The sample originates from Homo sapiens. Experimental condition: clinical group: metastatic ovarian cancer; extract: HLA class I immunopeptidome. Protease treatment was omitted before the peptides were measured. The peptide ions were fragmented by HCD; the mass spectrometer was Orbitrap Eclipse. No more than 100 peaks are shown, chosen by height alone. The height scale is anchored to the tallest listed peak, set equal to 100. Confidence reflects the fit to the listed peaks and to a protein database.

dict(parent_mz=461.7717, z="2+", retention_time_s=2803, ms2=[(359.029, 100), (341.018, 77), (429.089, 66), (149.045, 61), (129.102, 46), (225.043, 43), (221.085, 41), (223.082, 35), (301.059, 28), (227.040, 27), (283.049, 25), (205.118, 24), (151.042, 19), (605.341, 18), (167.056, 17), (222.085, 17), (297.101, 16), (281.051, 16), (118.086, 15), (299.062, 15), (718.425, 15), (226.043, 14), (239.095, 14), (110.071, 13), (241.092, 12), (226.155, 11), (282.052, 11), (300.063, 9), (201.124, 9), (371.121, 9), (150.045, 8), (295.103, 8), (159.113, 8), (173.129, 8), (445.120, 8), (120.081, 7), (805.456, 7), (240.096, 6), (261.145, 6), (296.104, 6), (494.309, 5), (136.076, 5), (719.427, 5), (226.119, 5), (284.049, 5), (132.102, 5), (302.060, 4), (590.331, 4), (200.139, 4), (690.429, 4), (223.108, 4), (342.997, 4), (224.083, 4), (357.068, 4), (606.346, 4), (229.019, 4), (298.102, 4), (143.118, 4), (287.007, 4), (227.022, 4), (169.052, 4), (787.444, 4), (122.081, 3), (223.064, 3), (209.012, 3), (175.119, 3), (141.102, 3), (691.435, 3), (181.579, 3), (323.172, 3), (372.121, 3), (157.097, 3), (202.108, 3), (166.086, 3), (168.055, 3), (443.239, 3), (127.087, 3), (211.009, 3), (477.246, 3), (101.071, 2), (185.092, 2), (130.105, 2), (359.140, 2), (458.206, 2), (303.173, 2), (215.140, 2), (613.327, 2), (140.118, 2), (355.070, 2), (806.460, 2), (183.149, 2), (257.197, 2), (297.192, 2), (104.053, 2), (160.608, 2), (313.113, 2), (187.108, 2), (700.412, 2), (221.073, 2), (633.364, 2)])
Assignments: 118.086: y1, 205.118: y2, 226.155: b2, 605.341: b6, 303.173: b6++, 718.425: b7, 805.456: b8, 187.108: y2-H2O, 700.412: b7-H2O, 787.444: b8-H2O, 690.429: a7, 101.071: immonium Q, 606.346: b6 M+1, 691.435: a7 M+1, 719.427: b7 M+1, 806.460: b8 M+1
Peptide candidates:
* KPGPPQLSV - probable
Modified residues: none | Formula: C42H71N11O12 | Precursor mass error: +0.5 ppm | Matched intensity: 11% | Backbone bonds with an ion: 4 of 8 | Source protein: Integrator complex subunit 8 (INTS8, Q75QN2) | Location: 165-173 | Protein's organism: Homo sapiens | Neutral mass: 921.529 Da